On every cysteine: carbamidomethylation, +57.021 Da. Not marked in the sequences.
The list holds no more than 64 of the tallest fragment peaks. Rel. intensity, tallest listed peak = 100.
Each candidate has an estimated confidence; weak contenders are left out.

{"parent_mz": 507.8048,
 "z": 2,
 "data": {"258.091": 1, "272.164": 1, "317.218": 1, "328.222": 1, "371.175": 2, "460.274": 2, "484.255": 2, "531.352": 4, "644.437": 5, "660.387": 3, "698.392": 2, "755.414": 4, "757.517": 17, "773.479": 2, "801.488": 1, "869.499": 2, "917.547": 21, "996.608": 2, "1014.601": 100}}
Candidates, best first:
1. PCLLK(hib)GLK [0.90]
Formula: C46H83N11O12S
Theoretical neutral mass: 1013.5943 Da
Error: +0.7 ppm
Bonds covered: 6 of 7
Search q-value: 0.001
Ions assigned: 258.091 [b2] | 317.218 [y3] | 371.175 [b3] | 484.255 [b4] | 531.352 [y4] | 644.437 [y5] | 698.392 [b5] | 755.414 [b6] | 757.517 [y6] | 917.547 [y7] | 1014.601 [parent]

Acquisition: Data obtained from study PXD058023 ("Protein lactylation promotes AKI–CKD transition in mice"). Sample from Mus musculus. Sample details: material: kidney. Proteolytic enzyme: trypsin. The spectra were recorded on timsTOF Pro. The software merged each recognised isotope cluster into one peak at charge 1.